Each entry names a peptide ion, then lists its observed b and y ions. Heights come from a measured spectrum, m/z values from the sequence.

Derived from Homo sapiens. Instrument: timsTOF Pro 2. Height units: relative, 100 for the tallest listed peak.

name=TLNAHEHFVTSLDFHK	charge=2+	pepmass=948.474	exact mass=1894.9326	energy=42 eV
* ion at 329.182, 89 b3
* ion at 400.219, 100 b4
* ion at 537.278, 18 b5
* ion at 546.267, 39 y4
* ion at 666.321, 71 b6
* ion at 847.431, 70 y7
* ion at 946.499, 64 y8
* ion at 950.448, 54 b8
* ion at 1093.568, 55 y9
END

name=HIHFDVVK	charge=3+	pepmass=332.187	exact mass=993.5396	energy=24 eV
* ion at 246.181, 20 y2
* ion at 251.150, 28 b2
* ion at 268.142, 100 b4(2+)
* ion at 325.656, 83 b5(2+)
* ion at 345.250, 35 y3
* ion at 372.706, 45 y6(2+)
* ion at 388.209, 53 b3
* ion at 460.277, 9 y4
* ion at 535.278, 43 b4
* ion at 607.345, 33 y5
* ion at 650.305, 36 b5
* ion at 749.373, 21 b6
END

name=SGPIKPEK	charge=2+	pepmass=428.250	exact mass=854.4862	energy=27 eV
* ion at 276.155, 21 y2
* ion at 355.198, 21 b4
* ion at 373.208, 21 y3
* ion at 483.293, 49 b5
* ion at 501.303, 43 y4
* ion at 614.387, 100 y5
* ion at 709.388, 47 b7
* ion at 711.440, 96 y6
* ion at 768.461, 87 y7
END

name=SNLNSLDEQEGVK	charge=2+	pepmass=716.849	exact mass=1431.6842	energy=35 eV
* ion at 202.082, 46 b2
* ion at 303.203, 35 y3
* ion at 315.166, 40 b3
* ion at 429.209, 53 b4
* ion at 432.245, 36 y4
* ion at 516.241, 24 b5
* ion at 560.304, 32 y5
* ion at 629.325, 16 b6
* ion at 689.346, 71 y6
* ion at 744.352, 12 b7
* ion at 804.373, 100 y7
* ion at 873.395, 18 b8
* ion at 917.457, 47 y8
* ion at 1001.453, 7 b9
* ion at 1004.490, 43 y9
* ion at 1118.532, 34 y10
* ion at 1130.496, 6 b10
* ion at 1187.517, 5 b11
* ion at 1231.616, 8 y11
* ion at 1286.586, 11 b12
END

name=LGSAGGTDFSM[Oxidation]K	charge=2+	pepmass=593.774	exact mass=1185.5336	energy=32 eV
* ion at 381.180, 100 y3
* ion at 528.249, 60 y4
* ion at 744.323, 91 y6
* ion at 858.366, 88 y8
* ion at 929.403, 84 y9
END

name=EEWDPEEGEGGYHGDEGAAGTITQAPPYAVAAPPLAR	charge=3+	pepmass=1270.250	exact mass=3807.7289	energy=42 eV
* ion at 553.346, 90 y5
* ion at 560.199, 41 b4
* ion at 611.851, 80 y12(2+)
* ion at 624.383, 14 y6
* ion at 647.369, 100 y13(2+)
* ion at 695.420, 39 y7
* ion at 794.488, 14 y8
* ion at 1143.957, 35 b22(2+)
* ion at 1222.694, 54 y12
* ion at 1294.028, 49 b25(2+)
* ion at 1354.675, 55 y28(2+)
END